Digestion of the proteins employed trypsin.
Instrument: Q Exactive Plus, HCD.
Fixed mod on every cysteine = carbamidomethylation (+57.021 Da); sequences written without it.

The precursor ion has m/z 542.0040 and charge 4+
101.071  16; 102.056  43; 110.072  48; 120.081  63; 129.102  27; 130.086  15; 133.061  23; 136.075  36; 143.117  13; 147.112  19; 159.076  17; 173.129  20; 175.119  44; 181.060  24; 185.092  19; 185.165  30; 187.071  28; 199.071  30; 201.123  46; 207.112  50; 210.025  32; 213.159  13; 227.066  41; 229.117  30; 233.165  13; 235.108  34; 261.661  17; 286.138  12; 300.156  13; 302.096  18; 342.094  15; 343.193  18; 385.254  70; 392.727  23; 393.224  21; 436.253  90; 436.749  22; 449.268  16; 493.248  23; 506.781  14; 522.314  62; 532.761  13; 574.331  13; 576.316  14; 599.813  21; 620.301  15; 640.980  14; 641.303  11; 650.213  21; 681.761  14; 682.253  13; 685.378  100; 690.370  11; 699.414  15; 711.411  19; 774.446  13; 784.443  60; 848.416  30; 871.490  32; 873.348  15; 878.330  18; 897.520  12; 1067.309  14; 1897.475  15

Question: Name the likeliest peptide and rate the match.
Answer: EDDGNHVEADADIVYHPIR
Reliability: 0.99

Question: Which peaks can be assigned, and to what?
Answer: 175.119 = y1 +R | 385.254 = y3 +PI | 522.314 = y4 +H | 261.661 = y4++ | 685.378 = y5 +Y | 343.193 = y5++ | 784.443 = y6 +V | 392.727 = y6++ | 897.520 = y7 +I | 449.268 = y7++ | 506.781 = y8++ +D | 599.813 = y10++ +DA | 640.980 = y17+++ | 227.066 = b2-H2O | 342.094 = b3-H2O | 650.213 = b6-H2O | 878.330 = b8-H2O | 102.056 = a1 | 159.076 = internal-AD-CO | 185.165 = internal-IV-CO | 187.071 = internal-AD | 201.123 = internal-VE-CO | 213.159 = internal-IV | 229.117 = internal-VE | 300.156 = internal-VEA | 302.096 = internal-DAD | 110.072 = immonium H | 136.075 = immonium Y

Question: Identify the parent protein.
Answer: Uncharacterized protein (Mp_6g04440, A0AAF6BNG1), residues 13 to 31.

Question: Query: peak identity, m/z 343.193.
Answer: The ion observed at m/z 343.193 is y5++. It represents the last 5 residues (YHPIR), charge 2+.

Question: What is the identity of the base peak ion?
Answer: The ion y5 accounts for m/z 685.378: the last 5 residues (YHPIR), charge 1+.